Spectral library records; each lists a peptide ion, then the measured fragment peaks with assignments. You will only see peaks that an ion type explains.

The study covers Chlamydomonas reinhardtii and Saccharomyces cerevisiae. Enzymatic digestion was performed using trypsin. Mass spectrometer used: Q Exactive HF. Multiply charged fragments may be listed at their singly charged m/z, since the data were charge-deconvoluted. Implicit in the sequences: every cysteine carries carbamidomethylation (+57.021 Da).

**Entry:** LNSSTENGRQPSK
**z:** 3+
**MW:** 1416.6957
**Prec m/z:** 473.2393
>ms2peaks
[101.071, 11] (immonium Q)
[102.055, 28] (immonium E)
[129.102, 100] (y1-H2O)
[130.086, 37] (y1-NH3)
[147.113, 61] (y1)
[200.142, 10] (a2)
[211.109, 33] (b2-NH3)
[228.135, 34] (b2)
[331.198, 21] (y3)
[508.759, 23] (y9^2)
[552.275, 19] (y10^2)
[672.380, 20] (y6)
[769.392, 8] (y7-NH3)
[786.419, 30] (y7)
[915.464, 21] (y8)
[1016.514, 13] (y9)
[1190.578, 90] (y11)
[1287.593, 73] (y12-NH3)
[1304.617, 59] (y12)
ID confidence: 0.99

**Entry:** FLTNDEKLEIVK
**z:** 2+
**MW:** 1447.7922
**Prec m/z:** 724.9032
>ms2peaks
[102.055, 7] (immonium E)
[120.081, 76] (immonium F)
[129.103, 46] (y1-H2O)
[130.087, 21] (y1-NH3)
[147.113, 49] (y1)
[187.145, 8] (int(LT-CO))
[197.129, 12] (int(LT-H2O))
[215.139, 7] (int(LT))
[216.098, 6] (int(TN))
[233.165, 100] (a2)
[246.181, 29] (y2)
[261.160, 37] (b2)
[331.125, 9] (int(TND))
[359.265, 8] (y3)
[362.208, 5] (b3)
[460.167, 4] (int(TNDE))
[488.307, 8] (y4)
[544.306, 10] (y9^2)
[601.394, 14] (y5)
[715.895, 5] (parent-H2O^2)
[716.389, 7] (parent-NH3^2)
[729.485, 7] (y6)
[858.535, 10] (y7)
[943.480, 21] (b8-H2O)
[973.563, 10] (y8)
[1070.569, 4] (y9-NH3)
[1087.597, 19] (y9)
[1090.541, 11] (b9)
[1170.638, 8] (y10-H2O)
[1171.624, 4] (y10-NH3)
[1188.649, 98] (y10)
[1203.617, 6] (b10)
[1301.735, 16] (y11)
ID confidence: 0.99